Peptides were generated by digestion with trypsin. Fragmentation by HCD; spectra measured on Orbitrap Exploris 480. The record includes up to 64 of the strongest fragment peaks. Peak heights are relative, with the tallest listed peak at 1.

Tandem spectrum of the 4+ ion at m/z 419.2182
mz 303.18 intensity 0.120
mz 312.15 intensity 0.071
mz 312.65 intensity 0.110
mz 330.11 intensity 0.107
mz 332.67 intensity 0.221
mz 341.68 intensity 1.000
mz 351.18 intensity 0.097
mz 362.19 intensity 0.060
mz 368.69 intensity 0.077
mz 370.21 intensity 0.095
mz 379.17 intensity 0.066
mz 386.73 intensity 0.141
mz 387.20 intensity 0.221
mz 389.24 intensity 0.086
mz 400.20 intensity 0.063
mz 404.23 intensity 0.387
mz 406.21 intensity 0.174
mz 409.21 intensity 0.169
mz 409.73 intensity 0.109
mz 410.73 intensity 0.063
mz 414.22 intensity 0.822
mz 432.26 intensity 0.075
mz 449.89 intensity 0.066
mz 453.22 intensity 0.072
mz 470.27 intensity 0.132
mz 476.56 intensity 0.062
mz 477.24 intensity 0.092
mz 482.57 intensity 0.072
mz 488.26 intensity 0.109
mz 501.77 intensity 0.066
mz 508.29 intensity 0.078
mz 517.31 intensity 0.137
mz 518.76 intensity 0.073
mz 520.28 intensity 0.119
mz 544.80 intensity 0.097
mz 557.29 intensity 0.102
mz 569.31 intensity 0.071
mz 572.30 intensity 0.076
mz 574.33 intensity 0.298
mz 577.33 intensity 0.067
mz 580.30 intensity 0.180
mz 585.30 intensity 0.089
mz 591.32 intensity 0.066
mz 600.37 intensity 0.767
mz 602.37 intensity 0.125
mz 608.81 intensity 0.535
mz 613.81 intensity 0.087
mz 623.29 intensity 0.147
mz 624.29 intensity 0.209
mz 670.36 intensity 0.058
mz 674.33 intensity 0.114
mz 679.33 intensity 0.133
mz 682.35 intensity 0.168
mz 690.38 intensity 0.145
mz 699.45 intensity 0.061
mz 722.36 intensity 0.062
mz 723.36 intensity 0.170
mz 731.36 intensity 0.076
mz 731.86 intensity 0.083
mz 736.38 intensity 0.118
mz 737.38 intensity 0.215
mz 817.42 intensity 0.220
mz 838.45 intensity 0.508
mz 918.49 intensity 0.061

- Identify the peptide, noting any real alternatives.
    VINMGPSHPATHGTVR (99%)

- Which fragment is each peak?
  y12^2 608.81, y8 838.45, y11^3 387.20, y11^2 580.30, y12^3 406.21, y13^2 674.33, y9^2 488.26, y14^2 13C 731.86, y14^2 731.36, y4 432.26, y5 569.31, y13^3 449.89, int. GPSH 379.17, y8-18^2 410.73, y6 670.36

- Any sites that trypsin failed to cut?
  No missed sites.

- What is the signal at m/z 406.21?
  m/z 406.21: y12^3, the last 12 residues (GPSHPATHGTVR), charge 3+.

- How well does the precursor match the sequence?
  With a calculated m/z of 419.2190, the error comes to -1.8 ppm.